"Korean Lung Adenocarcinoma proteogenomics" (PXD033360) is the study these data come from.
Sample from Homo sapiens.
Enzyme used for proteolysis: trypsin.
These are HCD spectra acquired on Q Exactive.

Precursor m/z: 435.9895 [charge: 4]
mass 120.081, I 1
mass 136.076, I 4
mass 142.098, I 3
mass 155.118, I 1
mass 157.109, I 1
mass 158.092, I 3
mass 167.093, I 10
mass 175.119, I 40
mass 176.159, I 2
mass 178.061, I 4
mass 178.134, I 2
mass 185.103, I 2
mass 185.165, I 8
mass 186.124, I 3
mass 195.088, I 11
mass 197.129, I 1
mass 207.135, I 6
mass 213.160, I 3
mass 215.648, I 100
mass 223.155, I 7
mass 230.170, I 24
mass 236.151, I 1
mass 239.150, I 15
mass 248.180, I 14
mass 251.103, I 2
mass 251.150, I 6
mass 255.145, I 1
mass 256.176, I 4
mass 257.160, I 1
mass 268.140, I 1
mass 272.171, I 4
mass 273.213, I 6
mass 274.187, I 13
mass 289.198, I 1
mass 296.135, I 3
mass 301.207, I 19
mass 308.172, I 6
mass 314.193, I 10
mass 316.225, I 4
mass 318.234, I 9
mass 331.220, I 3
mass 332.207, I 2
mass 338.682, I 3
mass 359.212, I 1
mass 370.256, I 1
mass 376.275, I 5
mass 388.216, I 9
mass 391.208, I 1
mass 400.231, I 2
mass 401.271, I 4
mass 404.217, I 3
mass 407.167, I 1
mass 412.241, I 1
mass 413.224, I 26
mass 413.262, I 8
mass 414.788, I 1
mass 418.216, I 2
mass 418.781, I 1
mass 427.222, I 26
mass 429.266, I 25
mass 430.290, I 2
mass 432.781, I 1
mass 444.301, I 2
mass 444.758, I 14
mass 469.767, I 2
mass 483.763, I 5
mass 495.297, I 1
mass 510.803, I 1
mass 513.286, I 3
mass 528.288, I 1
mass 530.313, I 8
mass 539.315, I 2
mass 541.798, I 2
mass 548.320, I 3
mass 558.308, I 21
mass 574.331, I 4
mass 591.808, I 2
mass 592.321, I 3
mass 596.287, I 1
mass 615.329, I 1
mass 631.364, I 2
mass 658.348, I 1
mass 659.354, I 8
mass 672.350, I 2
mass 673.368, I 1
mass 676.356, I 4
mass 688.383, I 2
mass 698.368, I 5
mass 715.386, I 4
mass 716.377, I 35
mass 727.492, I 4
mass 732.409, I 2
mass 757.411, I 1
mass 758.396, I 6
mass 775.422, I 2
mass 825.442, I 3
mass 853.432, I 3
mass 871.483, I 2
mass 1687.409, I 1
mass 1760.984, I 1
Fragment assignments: 157.11 (y1-H2O) | 158.09 (y1-NH3) | 167.09 (internal-GH-CO) | 175.12 (y1) | 185.17 (internal-LV-CO) | 195.09 (internal-GH) | 207.14 (y3-NH3++) | 213.16 (internal-LV) | 215.65 (y3++) | 223.16 (internal-HL-CO) | 230.17 (tag ion) | 251.15 (internal-HL) | 256.18 (internal-VR) | 273.21 (a1) | 296.14 (internal-TGH) | 301.21 (b1) | 308.17 (internal-GHL) | 314.19 (y2-NH3) | 331.22 (y2) | 338.68 (y5++) | 388.22 (y6++) | 401.27 (a2) | 412.24 (b2-NH3) | 413.26 (y3-NH3) | 418.22 (b6-H2O++) | 427.22 (b6++) | 429.27 (b2) | 430.29 (y3) | 444.76 (y7++) | 483.76 (b7++) | 513.29 (y8++) | 528.29 (y4-NH3) | 530.31 (a3) | 541.80 (y9++) | 558.31 (b3) | 592.32 (y10++) | 631.36 (a4) | 658.35 (y5-H2O) | 659.35 (b4) | 676.36 (y5) | 688.38 (a5) | 698.37 (b5-H2O) | 716.38 (b5) | 757.41 (y6-H2O) | 758.40 (y6-NH3) | 775.42 (y6) | 825.44 (a6) | 853.43 (b6) | 871.48 (y7-NH3)
Candidate: (tmt)-AQETGHLVMDVRR (99%)
Elemental formula: C70[13C]4H126N23[15N]O22S | Theoretical neutral mass: 1739.9304 Da | Precursor error: -0.9 ppm | Intensity explained: 74% | Source protein: LIM domain only protein 7 (LMO7, Q8WWI1) | Residues: 1111-1123 | Taxon: Homo sapiens | Order not shown by the fragments: M9-D10